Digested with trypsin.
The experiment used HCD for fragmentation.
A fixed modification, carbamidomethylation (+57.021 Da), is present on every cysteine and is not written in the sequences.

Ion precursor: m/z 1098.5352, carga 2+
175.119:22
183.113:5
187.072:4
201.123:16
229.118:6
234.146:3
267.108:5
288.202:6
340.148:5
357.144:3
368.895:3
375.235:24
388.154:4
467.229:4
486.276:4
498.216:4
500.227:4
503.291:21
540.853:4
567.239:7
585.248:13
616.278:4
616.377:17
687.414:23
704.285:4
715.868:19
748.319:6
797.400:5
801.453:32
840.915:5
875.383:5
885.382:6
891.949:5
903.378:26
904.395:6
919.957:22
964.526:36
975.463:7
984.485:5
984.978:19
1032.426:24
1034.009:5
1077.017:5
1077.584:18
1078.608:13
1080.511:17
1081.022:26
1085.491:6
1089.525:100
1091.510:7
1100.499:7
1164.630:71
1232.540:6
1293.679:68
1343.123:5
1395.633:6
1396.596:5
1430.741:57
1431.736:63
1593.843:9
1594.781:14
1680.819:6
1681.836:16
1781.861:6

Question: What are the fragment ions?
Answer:
175.12  y1
288.20  y2
375.24  y3
503.29  y4
616.38  y5
687.41  y6
801.45  y7
964.53  y8
1077.58  y9
1164.63  y10
1293.68  y11
1430.74  y12
715.87  y12^2
797.40  y13^2
1680.82  y14
840.92  y14^2
1781.86  y15
919.96  y16^2
984.49  y17^2
1034.01  y18^2
229.12  b2
903.38  b8
1032.43  b9
1232.54  b11
1395.63  b12
486.28  y4-NH3
975.46  y17-H2O^2
340.15  b3-H2O
498.22  b5-H2O
585.25  b6-H2O
748.32  b7-H2O
885.38  b8-H2O
201.12  a2
875.38  a8
1089.53  prec-H2O^2
187.07  int(EG)
267.11  int(HE)
1431.74  y12 isotope

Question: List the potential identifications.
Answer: EVEGTSYHESLYNALQSLR
Confidence in the match: firm, 99%

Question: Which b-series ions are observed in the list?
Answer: b2, b8, b9, b11 and b12.

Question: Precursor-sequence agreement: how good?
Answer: The mass error is +2.9 ppm, as the calculated m/z is 1098.5320.